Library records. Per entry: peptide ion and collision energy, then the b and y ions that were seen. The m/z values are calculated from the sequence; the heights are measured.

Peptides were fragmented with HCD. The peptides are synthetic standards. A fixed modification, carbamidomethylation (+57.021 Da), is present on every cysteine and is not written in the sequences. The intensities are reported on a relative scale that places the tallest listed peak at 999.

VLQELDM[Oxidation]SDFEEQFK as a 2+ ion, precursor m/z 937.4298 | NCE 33
147.113 999 y1
213.160 549 b2
294.181 430 y2
341.218 619 b3
422.240 331 y3
470.261 386 b4
551.282 472 y4
680.325 189 y5
827.393 363 y6
942.420 363 y7
1029.452 670 y8
1176.488 145 y9
1291.515 298 y10
1404.599 353 y11
1533.641 128 y12
1580.678 123 b13

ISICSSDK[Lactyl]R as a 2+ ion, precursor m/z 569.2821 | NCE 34
175.119 176 y1
201.123 365 b2
314.207 18 b3
375.235 793 y2
490.262 69 y3
577.294 228 y4
664.326 999 y5

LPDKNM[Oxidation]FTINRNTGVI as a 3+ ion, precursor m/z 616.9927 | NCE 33
132.102 999 y1
211.144 100 b2
231.170 140 y2
326.171 100 b3
358.176 30 b6++
431.710 30 b7++
454.266 80 b4
482.234 60 b8++
568.309 50 b5
659.383 60 y6
673.848 40 b11++
715.344 60 b6
730.869 90 b12++
762.404 90 y13++
773.426 380 y7
781.393 50 b13++
809.904 729 b14++
819.917 60 y14++
859.438 260 b15++
862.413 20 b7
868.443 250 y15++
886.510 270 y8
963.460 40 b8
987.558 150 y9
1134.627 70 y10
1281.662 30 y11
1395.705 30 y12

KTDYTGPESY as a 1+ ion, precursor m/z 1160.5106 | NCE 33
230.150 130 b2
269.113 120 y2
345.177 390 b3
398.156 110 y3
495.209 999 y4
508.240 410 b4
552.230 589 y5
609.288 749 b5
653.278 410 y6
666.309 679 b6
763.362 120 b7
816.341 180 y7
892.405 709 b8
979.437 599 b9

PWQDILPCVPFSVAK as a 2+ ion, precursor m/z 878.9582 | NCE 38
147.113 70 y1
218.150 130 y2
284.139 869 b2
317.218 80 y3
404.250 190 y4
412.198 350 b3
502.765 10 y9++
527.225 879 b4
551.319 50 y5
640.309 210 b5
648.372 999 y6
747.440 100 y7
753.393 80 b6
830.432 10 y14++
907.471 40 y8
1004.523 470 y9
1010.476 20 b8
1109.545 20 b9
1117.607 110 y10
1230.692 20 y11
1345.718 20 y12

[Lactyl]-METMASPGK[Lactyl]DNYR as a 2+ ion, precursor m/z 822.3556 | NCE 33
175.119 117 y1
338.182 23 y2
452.225 129 y3
461.225 39 y7++
567.252 91 y4
824.390 51 y6
921.442 999 y7
1008.474 391 y8
1079.512 309 y9

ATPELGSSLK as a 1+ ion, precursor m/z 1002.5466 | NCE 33
147.113 50 y1
173.092 10 b2
260.197 40 y2
270.145 20 b3
347.229 140 y3
399.187 100 b4
434.261 190 y4
491.282 400 y5
512.271 60 b5
569.293 40 b6
604.366 390 y6
733.409 40 y7
743.357 50 b8
830.462 999 y8
856.441 40 b9
931.509 60 y9

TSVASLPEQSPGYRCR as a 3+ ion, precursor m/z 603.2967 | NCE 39
175.119 120 y1
189.087 270 b2
288.155 70 b3
335.150 60 y2
356.171 20 y5++
359.193 20 b4
404.698 110 y6++
448.214 60 y7++
491.251 10 y3
512.243 250 y8++
576.764 80 y9++
625.291 999 y10++
681.833 130 y11++
711.336 10 y5
725.349 290 y12++
760.867 390 y13++
808.388 90 y6
810.402 90 y14++
853.918 20 y15++
895.420 30 y7
1023.479 20 y8
1152.521 20 y9
1249.574 40 y10

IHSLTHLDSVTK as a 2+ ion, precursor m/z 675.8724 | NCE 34
147.113 151 y1
248.160 364 y2
251.150 999 b2
338.182 248 b3
347.229 48 y3
434.261 192 y4
450.743 36 y8++
459.246 37 b8++
502.762 103 b9++
549.288 169 y5
550.801 94 y10++
552.314 117 b5
619.330 521 y11++
662.372 134 y6
689.373 45 b6
799.431 195 y7
802.457 40 b7
900.479 276 y8
917.484 70 b8
1013.563 249 y9
1100.595 999 y10
1237.654 23 y11

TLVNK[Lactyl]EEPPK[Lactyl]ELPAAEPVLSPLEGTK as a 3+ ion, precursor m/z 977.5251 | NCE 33
147.113 118 y1
215.139 203 b2
305.182 110 y3
314.207 71 b3
434.225 62 y4
520.803 79 y10++
628.366 144 b5
640.840 68 b10++
644.361 510 y6
704.888 86 y14++
731.393 373 y7
844.477 510 y8
886.452 282 b7
943.546 73 y9
983.504 80 b8
1023.062 108 y19++
1040.599 999 y10
1169.641 119 y11
1240.678 101 y12
1408.768 366 y14

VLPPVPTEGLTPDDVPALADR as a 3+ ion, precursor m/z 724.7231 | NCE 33
175.119 251 y1
213.160 79 b2
290.146 31 y2
321.682 203 y6++
361.183 60 y3
474.267 101 y4
534.770 117 y10++
545.304 83 y5
585.293 37 y11++
642.357 999 y6
741.425 187 y7
856.452 111 y8
890.498 57 b9
971.479 106 y9
980.505 84 y19++
1068.532 427 y10
1169.580 48 y11
1666.828 37 y16

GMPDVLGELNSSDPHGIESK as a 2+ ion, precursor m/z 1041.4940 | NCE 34
147.113 157 y1
189.069 36 b2
234.145 52 y2
363.187 54 y3
500.217 98 b5
533.293 225 y5
767.405 999 y7
947.463 53 y18++
969.464 61 y9
1056.496 94 y10
1170.539 117 y11
1283.623 144 y12
1412.636 63 b14
1412.665 63 y13
1469.687 225 y14
1582.771 143 y15

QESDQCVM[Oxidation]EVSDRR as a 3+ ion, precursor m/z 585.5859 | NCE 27
166.114 317 y2++
175.119 24 y1
258.108 118 b2
267.143 47 y4++
316.677 47 y5++
331.220 94 y2
381.199 82 y6++
454.716 282 y7++
460.167 47 b4
504.251 364 y8++
584.266 917 y9++
588.226 12 b5
648.295 611 y10++
705.809 329 y11++
749.325 999 y12++
813.846 153 y13++

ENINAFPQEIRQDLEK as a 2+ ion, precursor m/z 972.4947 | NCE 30
244.093 170 b2
357.177 60 b3
471.220 20 b4
542.257 160 b5
628.336 170 y10++
689.325 110 b6
701.870 110 y11++
737.388 20 y12++
788.426 50 y6
794.410 50 y13++
850.952 40 y14++
901.510 60 y7
1030.553 70 y8
1158.611 40 y9
1255.664 999 y10
1402.733 150 y11
1473.770 60 y12
1587.812 40 y13